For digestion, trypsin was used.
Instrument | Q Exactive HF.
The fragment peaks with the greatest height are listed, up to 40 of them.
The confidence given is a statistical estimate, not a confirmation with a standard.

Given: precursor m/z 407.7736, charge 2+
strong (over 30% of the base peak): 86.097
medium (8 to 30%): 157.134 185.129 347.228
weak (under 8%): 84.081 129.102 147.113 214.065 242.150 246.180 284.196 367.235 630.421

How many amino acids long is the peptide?
8 residues in total.

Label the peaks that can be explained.
84.081: K-NH3 immonium; 86.097: L/I immonium; 129.102: y1-H2O; 147.113: y1; 157.134: a2; 185.129: b2; 242.150: b3; 246.180: y2; 284.196: int. GLI; 347.228: y3; 630.421: y6

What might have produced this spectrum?
LAGLITVK - very strong

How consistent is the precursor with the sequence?
The calculated value is m/z 407.7735, and the resulting error is +0.3 ppm.

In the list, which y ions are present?
y1, y2, y3 and y6.

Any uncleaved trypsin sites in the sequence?
Zero.